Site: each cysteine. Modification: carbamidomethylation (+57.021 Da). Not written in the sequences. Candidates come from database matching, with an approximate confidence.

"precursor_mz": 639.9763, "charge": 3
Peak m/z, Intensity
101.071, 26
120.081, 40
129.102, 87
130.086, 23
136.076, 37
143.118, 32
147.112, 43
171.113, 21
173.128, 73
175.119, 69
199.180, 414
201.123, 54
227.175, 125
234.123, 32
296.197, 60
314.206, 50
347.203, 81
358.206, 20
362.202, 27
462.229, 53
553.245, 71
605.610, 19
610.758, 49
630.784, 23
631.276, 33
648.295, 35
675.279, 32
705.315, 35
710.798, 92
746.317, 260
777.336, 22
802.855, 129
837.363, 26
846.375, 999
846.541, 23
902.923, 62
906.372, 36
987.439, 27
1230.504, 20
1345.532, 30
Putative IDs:
#1 LISIAAEDREDQDDTAR	high
Modifications: none
Formula: C77H128N24O33
Theoretical neutral mass: 1916.9076 Da
Precursor error: -0.3 ppm
Explained intensity: 81%
Bond coverage: 12 of 16
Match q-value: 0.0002
Species: Marchantia polymorpha
Observed mass: 1916.907 Da
Residues the ladder does not order: R9-D11, Q12-D13, T15-A16
Explained peaks:
immonium Q 101.07
int(IS-CO) 173.13
y1 175.12
a2 199.18
int(IS) 201.12
b2 227.18
b3-H2O 296.20
b3 314.21
y3 347.20
y4 462.23
y9++ 553.25
y10++ 610.76
y11++ 675.28
y6 705.32
y12++ 710.80
y13++ 746.32
y14++ 802.86
y15-H2O++ 837.36
y15++ 846.38
y16++ 902.92

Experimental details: Derived from Marchantia polymorpha. Experimental condition: run type: fraction series; material: thallus with rhizoids; pooled conditions: Tak-1, Tak-2, Mpfer-1, Mpmri-1; extract: strong cation exchange fractionation; fraction: SCX fraction 6. Protease: trypsin. Setup: Q Exactive Plus, HCD.